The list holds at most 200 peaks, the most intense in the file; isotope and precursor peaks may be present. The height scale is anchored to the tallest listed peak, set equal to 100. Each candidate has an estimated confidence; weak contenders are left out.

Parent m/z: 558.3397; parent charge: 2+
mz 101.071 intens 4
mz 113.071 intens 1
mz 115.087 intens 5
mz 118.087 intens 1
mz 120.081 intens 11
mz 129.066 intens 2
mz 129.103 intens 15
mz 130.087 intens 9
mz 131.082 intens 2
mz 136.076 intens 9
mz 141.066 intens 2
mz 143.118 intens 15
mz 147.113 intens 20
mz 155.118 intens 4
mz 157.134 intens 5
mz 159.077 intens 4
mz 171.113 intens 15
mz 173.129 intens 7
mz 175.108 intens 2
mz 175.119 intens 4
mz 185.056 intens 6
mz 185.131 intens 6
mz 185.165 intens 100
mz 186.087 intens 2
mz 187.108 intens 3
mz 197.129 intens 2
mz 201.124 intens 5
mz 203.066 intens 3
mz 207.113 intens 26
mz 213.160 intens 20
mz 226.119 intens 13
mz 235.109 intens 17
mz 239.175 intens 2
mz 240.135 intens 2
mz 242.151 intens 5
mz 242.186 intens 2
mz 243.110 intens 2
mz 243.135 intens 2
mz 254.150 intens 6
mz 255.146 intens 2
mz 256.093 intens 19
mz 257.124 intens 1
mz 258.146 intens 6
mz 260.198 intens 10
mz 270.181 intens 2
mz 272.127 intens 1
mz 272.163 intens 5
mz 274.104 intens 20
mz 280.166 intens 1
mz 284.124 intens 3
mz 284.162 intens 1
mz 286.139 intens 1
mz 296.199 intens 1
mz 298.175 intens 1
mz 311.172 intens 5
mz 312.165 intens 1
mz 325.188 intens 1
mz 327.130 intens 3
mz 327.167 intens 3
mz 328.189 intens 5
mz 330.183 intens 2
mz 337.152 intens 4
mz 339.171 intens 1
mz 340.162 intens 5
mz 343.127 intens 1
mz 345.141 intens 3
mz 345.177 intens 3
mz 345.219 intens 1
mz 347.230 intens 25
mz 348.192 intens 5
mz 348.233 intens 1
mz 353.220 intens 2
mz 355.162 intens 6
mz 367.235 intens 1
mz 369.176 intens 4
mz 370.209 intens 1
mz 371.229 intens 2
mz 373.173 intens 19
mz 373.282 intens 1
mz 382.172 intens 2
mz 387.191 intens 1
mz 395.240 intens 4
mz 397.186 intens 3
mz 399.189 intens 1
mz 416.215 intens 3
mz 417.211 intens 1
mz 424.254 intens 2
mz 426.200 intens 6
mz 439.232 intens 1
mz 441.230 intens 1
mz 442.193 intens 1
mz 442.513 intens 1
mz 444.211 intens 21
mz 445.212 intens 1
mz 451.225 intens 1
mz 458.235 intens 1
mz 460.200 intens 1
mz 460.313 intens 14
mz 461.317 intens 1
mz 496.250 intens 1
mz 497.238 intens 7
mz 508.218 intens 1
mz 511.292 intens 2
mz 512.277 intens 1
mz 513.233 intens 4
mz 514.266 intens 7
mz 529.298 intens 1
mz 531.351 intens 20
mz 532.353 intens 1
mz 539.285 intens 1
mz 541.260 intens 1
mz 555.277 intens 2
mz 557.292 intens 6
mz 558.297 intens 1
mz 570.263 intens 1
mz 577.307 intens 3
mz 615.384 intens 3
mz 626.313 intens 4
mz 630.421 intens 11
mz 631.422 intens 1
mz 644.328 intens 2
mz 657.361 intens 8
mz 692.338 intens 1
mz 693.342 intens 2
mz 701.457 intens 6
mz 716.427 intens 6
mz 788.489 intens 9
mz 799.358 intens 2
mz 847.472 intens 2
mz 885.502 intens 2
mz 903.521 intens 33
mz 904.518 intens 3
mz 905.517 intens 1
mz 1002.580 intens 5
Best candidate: LVDSAVALSLK - 0.99
Formula: C50H90N12O16 | Calculated mass: 1114.6598 Da | Precursor mass error: +4.5 ppm | Intensity explained: 51% | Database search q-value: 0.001 | Protein: Sodium/calcium exchanger membrane region domain-containing protein (HMPREF9195_00086, A0AA87TG00) | Location: 35-45 | Termini: one end was not made by the enzyme
Fragment ions: 147.113 -> y1, 260.198 -> y2, 347.230 -> y3, 460.313 -> y4, 531.351 -> y5, 630.421 -> y6, 701.457 -> y7, 788.489 -> y8, 903.521 -> y9, 1002.580 -> y10, 213.160 -> b2, 328.189 -> b3, 129.103 -> y1-H2O, 130.087 -> y1-NH3, 242.186 -> y2-H2O, 885.502 -> y9-H2O, 185.165 -> a2, 240.135 -> internal-SAV-H2O, 242.151 -> internal-AVA, 254.150 -> internal-ALS-H2O, 256.093 -> internal-DSA-H2O, 258.146 -> internal-SAV, 272.163 -> internal-ALS, 274.104 -> internal-DSA, 371.229 -> internal-VALS, 373.173 -> internal-VDSA, 348.233 -> y3 13C, 461.317 -> y4 13C, 532.353 -> y5 13C, 631.422 -> y6 13C, 904.518 -> y9 13C, 905.517 -> y9 13C2

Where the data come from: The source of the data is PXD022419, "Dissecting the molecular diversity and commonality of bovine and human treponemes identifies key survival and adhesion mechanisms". The sample: organism: Treponema sp. T19; material: cell pellet. Proteins were proteolysed with trypsin. Run on Q Exactive.